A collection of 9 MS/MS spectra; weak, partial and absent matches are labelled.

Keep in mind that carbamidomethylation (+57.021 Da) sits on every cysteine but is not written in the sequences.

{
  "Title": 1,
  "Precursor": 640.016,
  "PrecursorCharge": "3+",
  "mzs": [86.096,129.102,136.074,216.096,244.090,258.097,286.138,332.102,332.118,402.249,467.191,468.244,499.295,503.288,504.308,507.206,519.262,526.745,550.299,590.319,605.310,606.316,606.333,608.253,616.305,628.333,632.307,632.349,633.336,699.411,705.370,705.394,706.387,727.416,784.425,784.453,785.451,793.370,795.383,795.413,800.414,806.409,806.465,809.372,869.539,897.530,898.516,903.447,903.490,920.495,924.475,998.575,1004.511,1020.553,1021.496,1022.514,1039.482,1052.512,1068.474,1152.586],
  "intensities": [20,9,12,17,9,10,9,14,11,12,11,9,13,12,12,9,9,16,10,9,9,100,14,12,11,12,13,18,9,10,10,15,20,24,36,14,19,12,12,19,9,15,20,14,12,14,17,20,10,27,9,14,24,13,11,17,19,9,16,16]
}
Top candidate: ERGALTVGITNTVGSSISR
Probability correct: 90%
Monoisotopic mass: 1917.0280 Da | Explained intensity: 33% | Neutral mass: 1917.026 Da
Annotation: 86.096 immonium L/I; 606.316 y6; 628.333 b6; 705.394 y7; 727.416 b7; 784.425 b8; 897.530 b9; 903.447 y9-NH3; 920.495 y9; 998.575 b10; 1004.511 y10-NH3

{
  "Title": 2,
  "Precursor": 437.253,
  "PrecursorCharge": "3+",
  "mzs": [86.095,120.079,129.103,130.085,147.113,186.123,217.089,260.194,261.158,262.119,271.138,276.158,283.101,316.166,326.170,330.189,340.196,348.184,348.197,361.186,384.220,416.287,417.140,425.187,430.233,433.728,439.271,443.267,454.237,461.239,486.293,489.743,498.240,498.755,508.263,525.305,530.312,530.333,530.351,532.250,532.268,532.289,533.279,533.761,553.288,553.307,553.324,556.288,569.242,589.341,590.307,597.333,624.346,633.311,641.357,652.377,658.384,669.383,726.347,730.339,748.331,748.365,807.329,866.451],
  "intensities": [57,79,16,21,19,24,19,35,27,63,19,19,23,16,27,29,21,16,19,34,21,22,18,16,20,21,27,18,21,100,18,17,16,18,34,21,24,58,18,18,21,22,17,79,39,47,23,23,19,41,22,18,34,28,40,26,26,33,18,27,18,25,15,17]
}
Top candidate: VPELNVQNGVLK
Probability correct: 99%
Monoisotopic mass: 1308.7402 Da | Explained intensity: 25% | Neutral mass: 1308.737 Da
Annotation: 86.095 immonium L/I; 129.103 y1-H2O; 130.085 y1-NH3; 147.113 y1; 260.194 y2; 271.138 internal NGV; 326.170 b3; 416.287 y4; 525.305 a5; 530.333 y5; 553.307 b5; 597.333 y11-NH3²⁺; 641.357 y6-NH3; 652.377 b6; 658.384 y6

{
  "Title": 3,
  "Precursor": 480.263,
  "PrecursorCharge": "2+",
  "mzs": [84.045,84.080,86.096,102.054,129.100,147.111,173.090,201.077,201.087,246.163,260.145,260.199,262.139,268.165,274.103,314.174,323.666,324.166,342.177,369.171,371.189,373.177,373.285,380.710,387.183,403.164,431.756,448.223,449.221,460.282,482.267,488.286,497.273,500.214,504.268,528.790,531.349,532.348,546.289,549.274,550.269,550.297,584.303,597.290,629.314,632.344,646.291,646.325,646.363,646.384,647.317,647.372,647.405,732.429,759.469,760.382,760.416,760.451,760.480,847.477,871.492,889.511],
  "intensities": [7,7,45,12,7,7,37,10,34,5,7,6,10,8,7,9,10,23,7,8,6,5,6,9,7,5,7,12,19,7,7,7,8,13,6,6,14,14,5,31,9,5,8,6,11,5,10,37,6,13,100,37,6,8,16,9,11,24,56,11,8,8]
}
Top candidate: EALWAELK
Probability correct: 85%
Alternatives: AEWIEAIK (confidence 10%)
More than one peptide fits the precursor and some of the fragments.
Monoisotopic mass: 958.5124 Da | Explained intensity: 20% | Neutral mass: 958.511 Da
Annotation for the leading candidate: 84.045 immonium E-H2O; 84.080 immonium K-NH3; 86.096 immonium L/I; 102.054 a1; 147.111 y1; 173.090 a2; 201.087 b2; 260.199 y2; 314.174 b3; 460.282 y4; 646.363 y5

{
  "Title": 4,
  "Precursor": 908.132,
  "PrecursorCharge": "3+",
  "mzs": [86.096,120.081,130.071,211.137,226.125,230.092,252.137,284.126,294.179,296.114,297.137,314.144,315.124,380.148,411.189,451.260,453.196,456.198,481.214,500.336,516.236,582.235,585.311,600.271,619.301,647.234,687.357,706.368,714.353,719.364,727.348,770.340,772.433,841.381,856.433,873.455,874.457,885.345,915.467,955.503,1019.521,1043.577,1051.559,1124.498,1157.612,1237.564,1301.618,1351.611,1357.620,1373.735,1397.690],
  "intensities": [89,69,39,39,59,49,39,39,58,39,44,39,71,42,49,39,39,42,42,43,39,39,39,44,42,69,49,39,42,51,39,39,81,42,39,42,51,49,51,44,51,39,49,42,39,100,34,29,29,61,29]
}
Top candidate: [-17.0265]-QCNNFLLHNLILDTGITQQLVER
Probability correct: 60%
Neutral mass: 2721.374 Da
Annotation: 86.096 immonium L/I; 120.081 immonium F; 619.301 b10²⁺; 647.234 b5; 772.433 y6; 1043.577 y9; 1124.498 b9; 1237.564 b10

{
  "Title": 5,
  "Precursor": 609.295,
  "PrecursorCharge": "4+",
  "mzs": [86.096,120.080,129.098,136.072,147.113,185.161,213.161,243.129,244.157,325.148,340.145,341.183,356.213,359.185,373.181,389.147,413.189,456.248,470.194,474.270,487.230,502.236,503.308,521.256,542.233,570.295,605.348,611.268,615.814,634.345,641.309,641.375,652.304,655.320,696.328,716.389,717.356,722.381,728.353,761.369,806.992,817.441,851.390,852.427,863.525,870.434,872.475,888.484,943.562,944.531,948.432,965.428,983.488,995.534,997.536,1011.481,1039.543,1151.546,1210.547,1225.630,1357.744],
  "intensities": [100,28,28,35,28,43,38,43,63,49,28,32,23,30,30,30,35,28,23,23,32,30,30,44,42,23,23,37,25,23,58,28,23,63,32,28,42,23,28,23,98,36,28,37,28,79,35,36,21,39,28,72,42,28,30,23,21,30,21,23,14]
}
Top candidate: GHFAELSQLLEMLNDSQYNPK
Probability correct: 90%
Monoisotopic mass: 2433.1635 Da | Explained intensity: 24% | Neutral mass: 2433.151 Da
Annotation: 86.096 immonium L/I; 120.080 immonium F; 147.113 y1; 341.183 y3-NH3; 413.189 b4; 542.233 b5; 655.320 b6; 851.390 y7; 965.428 y8; 983.488 b9; 1011.481 y17²⁺; 1225.630 b11

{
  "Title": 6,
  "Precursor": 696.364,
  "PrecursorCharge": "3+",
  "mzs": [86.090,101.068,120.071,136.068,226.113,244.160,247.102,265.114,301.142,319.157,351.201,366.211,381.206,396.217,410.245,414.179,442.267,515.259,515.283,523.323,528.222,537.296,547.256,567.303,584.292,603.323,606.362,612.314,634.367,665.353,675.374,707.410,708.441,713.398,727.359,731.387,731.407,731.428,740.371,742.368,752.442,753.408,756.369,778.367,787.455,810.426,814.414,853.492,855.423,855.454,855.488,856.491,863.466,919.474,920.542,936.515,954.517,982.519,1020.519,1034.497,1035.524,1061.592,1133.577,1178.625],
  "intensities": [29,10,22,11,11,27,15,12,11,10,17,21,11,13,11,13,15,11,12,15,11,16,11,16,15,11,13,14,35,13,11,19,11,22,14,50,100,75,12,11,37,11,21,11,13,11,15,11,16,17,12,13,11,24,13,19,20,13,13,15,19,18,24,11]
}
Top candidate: ITINPGCVVVDGMPPGVSFK
Probability correct: 99%
Monoisotopic mass: 2086.0591 Da | Explained intensity: 35% | Neutral mass: 2086.070 Da
Annotation: 351.201 internal PPGV; 366.211 y7²⁺; 381.206 y3; 414.179 internal PGCV; 442.267 b4; 537.296 y5; 634.367 y6; 713.398 y7-H2O; 731.407 y7; 756.369 b7; 814.414 y16-H2O²⁺; 855.454 b8; 919.474 y9; 936.515 b9-H2O; 954.517 b9; 1034.497 y10; 1133.577 y11

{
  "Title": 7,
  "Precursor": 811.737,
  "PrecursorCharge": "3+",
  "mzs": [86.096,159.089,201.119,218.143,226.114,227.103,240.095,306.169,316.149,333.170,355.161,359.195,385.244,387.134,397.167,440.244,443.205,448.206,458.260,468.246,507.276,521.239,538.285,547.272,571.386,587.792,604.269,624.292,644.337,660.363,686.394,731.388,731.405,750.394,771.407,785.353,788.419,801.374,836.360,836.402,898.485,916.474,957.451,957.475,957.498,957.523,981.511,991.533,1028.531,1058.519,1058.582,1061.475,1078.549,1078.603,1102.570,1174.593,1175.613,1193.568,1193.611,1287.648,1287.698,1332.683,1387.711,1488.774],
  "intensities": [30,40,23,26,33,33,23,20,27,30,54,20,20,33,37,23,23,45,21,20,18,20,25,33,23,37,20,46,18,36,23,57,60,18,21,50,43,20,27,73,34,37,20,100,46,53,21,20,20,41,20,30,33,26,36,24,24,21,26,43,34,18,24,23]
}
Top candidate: LALSSVDASEQTEWQQLVDDAK
Probability correct: 90%
Monoisotopic mass: 2432.1707 Da | Explained intensity: 19% | Neutral mass: 2432.189 Da
Annotation: 86.096 immonium L/I; 159.089 immonium W; 316.149 y3-NH3; 333.170 y3; 385.244 b4; 448.206 y4; 547.272 y5; 660.363 y6; 788.419 y7; 916.474 y8; 1102.570 y9

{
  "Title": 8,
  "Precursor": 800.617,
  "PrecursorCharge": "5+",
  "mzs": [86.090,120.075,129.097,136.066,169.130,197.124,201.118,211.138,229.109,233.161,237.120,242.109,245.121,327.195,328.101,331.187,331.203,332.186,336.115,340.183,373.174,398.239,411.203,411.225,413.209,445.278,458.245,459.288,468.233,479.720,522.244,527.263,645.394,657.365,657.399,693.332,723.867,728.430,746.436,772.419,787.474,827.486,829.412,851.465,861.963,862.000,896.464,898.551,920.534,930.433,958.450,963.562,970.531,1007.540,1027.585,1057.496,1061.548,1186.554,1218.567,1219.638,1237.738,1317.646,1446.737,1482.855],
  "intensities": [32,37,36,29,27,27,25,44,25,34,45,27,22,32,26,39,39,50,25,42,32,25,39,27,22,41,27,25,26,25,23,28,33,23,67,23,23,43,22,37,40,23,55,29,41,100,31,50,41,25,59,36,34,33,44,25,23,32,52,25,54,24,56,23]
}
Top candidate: FLPREEGPYEVEVTYDGVPVPGSPFPLEAVAPTKPSK
Probability correct: 90%
Monoisotopic mass: 3998.0353 Da | Explained intensity: 29% | Neutral mass: 3998.049 Da
Annotation: 233.161 a2; 331.203 y3; 398.239 internal APTK; 411.225 internal PLEA; 459.288 y4; 657.399 y6; 728.430 y7; 827.486 y8; 829.412 b7; 861.963 y17²⁺; 898.551 y9; 1027.585 y10; 1218.567 b10; 1237.738 y12; 1317.646 b11; 1446.737 y28-H2O²⁺

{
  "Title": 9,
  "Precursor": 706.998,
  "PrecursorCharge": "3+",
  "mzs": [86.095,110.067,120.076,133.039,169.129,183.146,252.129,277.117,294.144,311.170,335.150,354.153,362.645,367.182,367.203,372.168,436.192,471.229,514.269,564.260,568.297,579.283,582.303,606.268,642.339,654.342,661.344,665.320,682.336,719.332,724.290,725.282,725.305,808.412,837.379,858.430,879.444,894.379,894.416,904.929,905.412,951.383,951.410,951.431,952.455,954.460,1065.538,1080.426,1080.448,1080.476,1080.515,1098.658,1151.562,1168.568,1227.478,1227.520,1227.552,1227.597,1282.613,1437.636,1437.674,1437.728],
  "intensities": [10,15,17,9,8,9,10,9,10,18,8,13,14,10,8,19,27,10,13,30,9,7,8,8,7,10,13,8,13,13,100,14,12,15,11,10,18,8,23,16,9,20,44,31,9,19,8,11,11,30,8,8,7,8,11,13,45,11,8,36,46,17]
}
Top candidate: NPVSFHPLFEGGLCQTCR
Probability correct: 99%
Monoisotopic mass: 2117.9775 Da | Explained intensity: 47% | Neutral mass: 2117.972 Da
Annotation: 86.095 immonium L/I; 277.117 internal FE; 294.144 b3-NH3; 311.170 b3; 335.150 y2; 354.153 internal SFH-H2O; 362.645 y5²⁺; 372.168 internal SFH; 436.192 y3; 564.260 y4; 682.336 b6; 719.332 y12²⁺; 724.290 y5; 837.379 y6; 894.379 y7; 904.929 y15²⁺; 951.410 y8; 954.460 y16²⁺; 1080.448 y9; 1151.562 b10-NH3; 1168.568 b10; 1227.520 y10; 1282.613 b12; 1437.674 y12

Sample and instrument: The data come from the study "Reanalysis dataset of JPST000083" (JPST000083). The sample was obtained from Homo sapiens. Deep proteome profiling of a human induced pluripotent stem cell line by single-shot LC-MS/MS on a two-meter monolithic silica C18 capillary column without prefractionation. there are no experimental groups. Digestion enzyme: trypsin. What were the spectra measured on? TripleTOF 5600.